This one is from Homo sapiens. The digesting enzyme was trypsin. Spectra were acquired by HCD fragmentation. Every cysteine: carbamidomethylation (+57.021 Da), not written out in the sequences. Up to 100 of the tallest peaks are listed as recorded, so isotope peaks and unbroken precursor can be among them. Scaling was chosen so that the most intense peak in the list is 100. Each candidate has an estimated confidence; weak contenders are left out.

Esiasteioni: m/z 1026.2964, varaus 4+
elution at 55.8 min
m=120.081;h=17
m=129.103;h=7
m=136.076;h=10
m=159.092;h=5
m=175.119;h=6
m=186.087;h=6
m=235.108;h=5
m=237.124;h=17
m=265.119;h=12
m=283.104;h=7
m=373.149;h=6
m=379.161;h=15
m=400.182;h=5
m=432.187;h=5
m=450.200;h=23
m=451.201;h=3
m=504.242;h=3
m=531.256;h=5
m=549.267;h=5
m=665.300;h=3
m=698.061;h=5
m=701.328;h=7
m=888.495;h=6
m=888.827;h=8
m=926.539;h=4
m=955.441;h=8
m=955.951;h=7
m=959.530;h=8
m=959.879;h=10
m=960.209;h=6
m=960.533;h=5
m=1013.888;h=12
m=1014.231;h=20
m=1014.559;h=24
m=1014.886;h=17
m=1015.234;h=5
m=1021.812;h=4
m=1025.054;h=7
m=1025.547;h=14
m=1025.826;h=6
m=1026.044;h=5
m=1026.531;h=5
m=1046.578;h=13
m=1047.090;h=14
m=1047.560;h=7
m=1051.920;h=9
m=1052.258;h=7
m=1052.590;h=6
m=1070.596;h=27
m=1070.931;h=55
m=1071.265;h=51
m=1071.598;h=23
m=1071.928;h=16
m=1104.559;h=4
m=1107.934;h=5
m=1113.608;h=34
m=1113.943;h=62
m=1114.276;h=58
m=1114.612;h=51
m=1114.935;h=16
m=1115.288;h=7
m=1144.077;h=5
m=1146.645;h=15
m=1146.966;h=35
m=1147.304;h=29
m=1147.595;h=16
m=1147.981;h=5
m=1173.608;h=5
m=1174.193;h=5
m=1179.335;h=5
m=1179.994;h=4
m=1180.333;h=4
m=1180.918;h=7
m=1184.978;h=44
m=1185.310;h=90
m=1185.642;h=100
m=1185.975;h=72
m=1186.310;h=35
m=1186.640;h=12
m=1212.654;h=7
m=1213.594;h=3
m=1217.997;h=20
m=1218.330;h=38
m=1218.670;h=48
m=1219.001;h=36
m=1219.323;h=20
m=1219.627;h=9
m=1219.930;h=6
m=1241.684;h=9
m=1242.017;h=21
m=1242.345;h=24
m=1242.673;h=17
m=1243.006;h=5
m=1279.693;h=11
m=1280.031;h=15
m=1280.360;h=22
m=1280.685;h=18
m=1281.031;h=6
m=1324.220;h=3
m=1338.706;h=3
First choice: TYNAVDVEGLYTLGTVVVDYRGYRVTAQSIIPGILER with an M+1 precursor, strong
Modifications: none
Molecular formula: C185H294N48O57
Calculated mass: 4100.1582 Da
Bonds covered: 11 of 36
Neutral mass: 4101.156 Da (M+1 peak)
Assigned peaks:
immonium Y: 136.076
y1: 175.119
NA internal: 186.087
a2: 237.124
b2: 265.119
b3: 379.161
NAVD internal: 400.182
b4-H2O: 432.187
b4: 450.200
b4 M+1: 451.201
b5-H2O: 531.256
b5: 549.267
y18^3: 698.061
y26^3: 959.530
y27^3: 1013.888
y27^3 M+1: 1014.231
y27^3 M+2: 1014.559
y27^3 M+3: 1014.886
precursor^4: 1026.044
y18^2: 1046.578
y29^3: 1070.596
y29^3 M+1: 1070.931
y29^3 M+2: 1071.265
y29^3 M+3: 1071.598
y30^3: 1113.608
y30^3 M+1: 1113.943
y30^3 M+2: 1114.276
y30^3 M+3: 1114.612
y31^3: 1146.645
y32^3: 1184.978
y32^3 M+1: 1185.310
y32^3 M+2: 1185.642
y32^3 M+3: 1185.975
y33^3: 1217.997
y33^3 M+1: 1218.330
y33^3 M+2: 1218.670
y33^3 M+3: 1219.001
y34^3: 1241.684
y34^3 M+1: 1242.017
y34^3 M+2: 1242.345
y34^3 M+3: 1242.673
y35^3: 1279.693
y35^3 M+1: 1280.031
y35^3 M+2: 1280.360
y35^3 M+3: 1280.685